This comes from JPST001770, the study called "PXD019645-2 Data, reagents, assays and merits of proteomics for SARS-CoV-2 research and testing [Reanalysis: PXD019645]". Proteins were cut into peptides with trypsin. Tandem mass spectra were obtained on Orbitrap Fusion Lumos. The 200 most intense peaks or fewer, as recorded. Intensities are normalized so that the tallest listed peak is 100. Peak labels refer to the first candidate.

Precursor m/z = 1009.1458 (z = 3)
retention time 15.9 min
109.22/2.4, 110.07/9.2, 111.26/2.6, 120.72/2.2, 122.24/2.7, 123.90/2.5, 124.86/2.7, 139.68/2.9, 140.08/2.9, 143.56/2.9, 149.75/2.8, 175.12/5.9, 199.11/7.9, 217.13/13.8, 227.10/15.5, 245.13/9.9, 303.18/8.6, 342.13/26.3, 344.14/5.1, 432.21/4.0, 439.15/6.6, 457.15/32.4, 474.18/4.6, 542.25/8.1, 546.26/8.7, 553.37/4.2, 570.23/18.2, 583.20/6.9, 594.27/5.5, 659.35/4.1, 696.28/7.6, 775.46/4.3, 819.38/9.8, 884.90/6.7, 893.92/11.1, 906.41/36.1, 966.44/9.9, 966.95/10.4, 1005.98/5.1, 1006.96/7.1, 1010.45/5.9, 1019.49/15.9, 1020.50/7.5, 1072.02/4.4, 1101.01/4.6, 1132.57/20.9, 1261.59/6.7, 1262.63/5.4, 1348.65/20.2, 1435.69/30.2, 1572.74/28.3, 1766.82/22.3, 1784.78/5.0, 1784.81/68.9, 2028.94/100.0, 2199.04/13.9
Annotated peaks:
y_1 +R: 175.12
y_2 +Q: 303.18
y_3 +E: 432.21
y_4 +N: 546.26
y_5 +L: 659.35
y_6 +C[Carbamidomethyl]: 819.38
y_7 +S: 906.41
y_8 +L: 1019.49
y_9 +L: 1132.57
y_11 +SE: 1348.65
y_12 +S: 1435.69
y_13 +H: 1572.74
y_15 +PD: 1784.81
y_16++ +F: 966.44
y_17 +P: 2028.94
y_19 +GI: 2199.04
y_15-H2O: 1766.82
y_17-H2O++: 1005.98
b_6-H2O: 583.20
b_7-H2O: 696.28
int. PE-CO: 199.11
int. PF-CO: 217.13
int. PE: 227.10
int. PF: 245.13
int. PED: 342.13
int. DDL: 344.14
int. PEDD: 457.15
int. PFPDH: 594.27
H immonium: 110.07
Shortlist:
- GSPEDDLIGIPFPDHSSELLSC[Carbamidomethyl]LNEQR (confidence 0.99)
Error: +0.7 ppm
Intensity explained: 79%
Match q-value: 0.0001
Measured neutral mass: 3024.416 Da